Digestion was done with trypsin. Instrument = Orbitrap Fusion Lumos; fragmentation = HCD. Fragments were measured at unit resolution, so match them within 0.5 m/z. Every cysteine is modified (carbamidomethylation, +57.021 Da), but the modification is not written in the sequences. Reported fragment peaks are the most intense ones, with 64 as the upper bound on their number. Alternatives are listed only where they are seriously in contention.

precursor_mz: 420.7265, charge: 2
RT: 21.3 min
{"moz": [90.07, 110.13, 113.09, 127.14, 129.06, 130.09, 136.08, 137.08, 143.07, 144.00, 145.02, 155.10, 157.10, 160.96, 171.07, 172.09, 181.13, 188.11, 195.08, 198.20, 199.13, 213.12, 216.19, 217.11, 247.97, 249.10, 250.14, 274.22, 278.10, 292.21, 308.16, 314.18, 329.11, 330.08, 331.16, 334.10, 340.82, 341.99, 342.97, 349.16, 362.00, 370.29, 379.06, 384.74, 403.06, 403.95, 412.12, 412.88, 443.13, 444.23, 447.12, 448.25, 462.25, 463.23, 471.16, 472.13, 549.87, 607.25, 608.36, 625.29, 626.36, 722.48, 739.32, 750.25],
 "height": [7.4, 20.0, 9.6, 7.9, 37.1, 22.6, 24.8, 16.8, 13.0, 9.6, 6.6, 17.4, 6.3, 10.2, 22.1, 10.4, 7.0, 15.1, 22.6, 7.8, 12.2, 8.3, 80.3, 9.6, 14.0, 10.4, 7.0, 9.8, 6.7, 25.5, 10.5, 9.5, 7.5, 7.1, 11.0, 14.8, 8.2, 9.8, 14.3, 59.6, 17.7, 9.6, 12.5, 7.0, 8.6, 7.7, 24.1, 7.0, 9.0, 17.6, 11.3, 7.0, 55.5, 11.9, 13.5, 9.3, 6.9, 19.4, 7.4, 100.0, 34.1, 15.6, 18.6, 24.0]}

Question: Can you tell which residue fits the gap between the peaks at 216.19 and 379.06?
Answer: The two peaks differ by 162.87; this matches tyrosine (Y), residue mass 163.06.

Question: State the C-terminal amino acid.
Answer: K = lysine.

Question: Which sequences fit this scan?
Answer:
  TNYIGHK(+8.01) [confident]

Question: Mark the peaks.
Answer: immonium H at 110.13; immonium Y at 136.08; y1 at 155.10; a2 at 188.11; b2 at 216.19; y2 at 292.21; y3-H2O at 331.16; y3 at 349.16; b3-NH3 at 362.00; y6 2+ at 370.29; b3 at 379.06; y4 at 462.25; y4 isotope at 463.23; y5 at 625.29; y5 isotope at 626.36; y6 at 739.32

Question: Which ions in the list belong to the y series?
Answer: y1, y2, y3, y4, y5 and y6.

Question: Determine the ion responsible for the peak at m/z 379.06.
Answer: At m/z 379.06 the ion is b3, which denotes the first 3 residues (TNY), charge 1+.

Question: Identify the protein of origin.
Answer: Thrombospondin-1 (THBS1, A0A8D1EM25), residues 376 to 382 (not unique: other genes encoding it, 2).

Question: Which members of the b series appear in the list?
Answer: b2 and b3.